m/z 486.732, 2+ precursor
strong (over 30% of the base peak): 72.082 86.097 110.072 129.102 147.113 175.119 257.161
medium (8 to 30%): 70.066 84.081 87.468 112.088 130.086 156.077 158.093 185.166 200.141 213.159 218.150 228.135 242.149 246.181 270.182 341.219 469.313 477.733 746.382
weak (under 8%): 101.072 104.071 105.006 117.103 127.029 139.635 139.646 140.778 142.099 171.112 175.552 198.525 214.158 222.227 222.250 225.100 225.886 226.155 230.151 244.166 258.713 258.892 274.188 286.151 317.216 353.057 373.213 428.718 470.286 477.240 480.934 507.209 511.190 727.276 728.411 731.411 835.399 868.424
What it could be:
1. HSDGNLCVK	fairly high, 95%
Mods: none
Chemical formula: C39H65N13O14S
Theoretical neutral mass: 971.4495 Da
Source protein: Signal recognition particle 9 kDa protein (SRP9, P49458)
Protein positions: 33-41
Protein's organism: Homo sapiens
Precursor neutral mass: 971.449 Da
Order taken from the database: D3-N5, L6-C7
Ion assignments: immonium V = 72.08; immonium K-17 = 84.08; immonium L/I = 86.10; immonium H = 110.07; y1-18 = 129.10; y1-17 = 130.09; y1 = 147.11; b2 = 225.10; y2 = 246.18; b5 = 511.19; b7 = 727.28; y8 = 835.40

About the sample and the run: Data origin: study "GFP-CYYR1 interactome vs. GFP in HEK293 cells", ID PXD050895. Sample source (organism): Homo sapiens. Peptides were produced with trypsin as the protease. Fragmentation was carried out by HCD, with Q Exactive HF-X as the instrument.